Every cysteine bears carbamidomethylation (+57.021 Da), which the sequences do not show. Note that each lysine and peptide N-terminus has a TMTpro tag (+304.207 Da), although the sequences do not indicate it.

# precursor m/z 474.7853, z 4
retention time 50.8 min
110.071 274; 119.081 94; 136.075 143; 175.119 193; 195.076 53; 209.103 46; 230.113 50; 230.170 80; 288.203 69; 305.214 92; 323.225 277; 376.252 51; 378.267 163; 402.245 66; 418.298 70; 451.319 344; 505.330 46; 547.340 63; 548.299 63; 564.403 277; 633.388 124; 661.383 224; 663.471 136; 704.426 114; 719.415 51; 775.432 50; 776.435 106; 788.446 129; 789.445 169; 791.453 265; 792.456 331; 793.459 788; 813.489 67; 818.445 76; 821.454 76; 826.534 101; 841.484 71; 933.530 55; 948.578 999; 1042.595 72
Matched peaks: 451.319: y1 +K; 564.403: y2 +L; 663.471: y3 +V; 826.534: y4 +Y; 933.530: b6; 378.267: a1; 110.071: imm H; 136.075: imm Y; 305.214: tag ion
Best match: TQTVQAHYVLK
Estimated confidence: 98%
Mods: only the fixed ones
Elemental formula: C74[13C]14H144N18[15N]4O23
Theoretical neutral mass: 1895.1126 Da
Error: -0.3 ppm
Share of listed intensity explained: 24%
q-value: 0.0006
Protein match: Alpha-2-macroglobulin (A2M, Q7SIH1)
Residues: 473-483
Protein's organism: Bos taurus
Residues whose order the peaks leave open: T1-A6

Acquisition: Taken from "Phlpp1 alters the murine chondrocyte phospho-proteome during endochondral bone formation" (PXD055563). Derived from Mus musculus. Sample details: material: chondrocytes; extract: total protein (unenriched); fraction: 12. Cleavage enzyme: trypsin. Spectrometer: Orbitrap Fusion Lumos.